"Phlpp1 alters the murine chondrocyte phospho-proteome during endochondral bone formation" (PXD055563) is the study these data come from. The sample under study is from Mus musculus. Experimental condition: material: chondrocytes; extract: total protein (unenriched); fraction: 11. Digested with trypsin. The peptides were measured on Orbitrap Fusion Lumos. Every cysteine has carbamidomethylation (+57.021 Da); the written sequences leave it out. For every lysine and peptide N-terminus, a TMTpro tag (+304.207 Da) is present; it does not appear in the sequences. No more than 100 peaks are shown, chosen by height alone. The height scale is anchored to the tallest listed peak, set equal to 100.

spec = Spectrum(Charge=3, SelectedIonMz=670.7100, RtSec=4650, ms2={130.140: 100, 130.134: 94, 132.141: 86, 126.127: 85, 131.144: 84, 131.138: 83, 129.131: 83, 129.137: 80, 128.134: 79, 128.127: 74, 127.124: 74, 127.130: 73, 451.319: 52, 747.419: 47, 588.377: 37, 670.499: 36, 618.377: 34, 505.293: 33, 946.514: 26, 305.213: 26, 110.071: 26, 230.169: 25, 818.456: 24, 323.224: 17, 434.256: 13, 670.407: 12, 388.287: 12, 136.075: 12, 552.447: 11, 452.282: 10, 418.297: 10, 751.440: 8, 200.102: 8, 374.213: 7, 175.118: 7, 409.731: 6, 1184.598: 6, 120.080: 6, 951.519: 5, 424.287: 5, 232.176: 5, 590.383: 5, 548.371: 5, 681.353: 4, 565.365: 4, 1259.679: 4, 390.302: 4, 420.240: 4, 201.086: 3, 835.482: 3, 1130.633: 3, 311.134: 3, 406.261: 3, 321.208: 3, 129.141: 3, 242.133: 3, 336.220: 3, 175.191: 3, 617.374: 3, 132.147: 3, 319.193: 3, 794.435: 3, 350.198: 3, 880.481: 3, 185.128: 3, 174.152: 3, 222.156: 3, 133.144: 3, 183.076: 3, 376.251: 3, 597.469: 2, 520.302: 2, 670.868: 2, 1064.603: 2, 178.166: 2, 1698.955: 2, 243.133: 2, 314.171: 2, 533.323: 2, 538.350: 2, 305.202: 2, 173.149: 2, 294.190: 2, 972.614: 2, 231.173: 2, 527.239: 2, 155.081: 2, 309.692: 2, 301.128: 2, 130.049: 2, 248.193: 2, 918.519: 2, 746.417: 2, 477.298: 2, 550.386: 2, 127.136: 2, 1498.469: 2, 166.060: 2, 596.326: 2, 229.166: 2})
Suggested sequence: EAIEAQLAEYHK [99%]
Elemental formula: C78[13C]14H146N18[15N]4O27; Mass error: +0.1 ppm; Explained intensity: 83%; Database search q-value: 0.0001; Observed mass: 2009.108 Da
Interpreted peaks:
  110.071 immonium H
  126.127 reporter
  127.124 reporter
  127.130 reporter
  127.136 reporter
  128.127 reporter
  128.134 reporter
  129.131 reporter
  129.137 reporter
  129.141 reporter
  130.134 reporter
  130.140 reporter
  131.138 reporter
  131.144 reporter
  132.141 reporter
  132.147 reporter
  133.144 reporter
  136.075 immonium Y
  183.076 internal EA-H2O
  185.128 internal AI
  200.102 internal AQ
  201.086 internal EA
  243.133 internal IE
  301.128 internal YH
  305.213 whole tag
  314.171 internal AIE
  406.261 a1
  434.256 b1
  451.319 y1
  477.298 a2
  505.293 b2
  588.377 y2
  590.383 a3
  618.377 b3
  747.419 b4
  751.440 y3
  818.456 b5
  880.481 y4
  918.519 a6
  946.514 b6
  951.519 y5
  1064.603 y6
  1130.633 b8
  1259.679 b9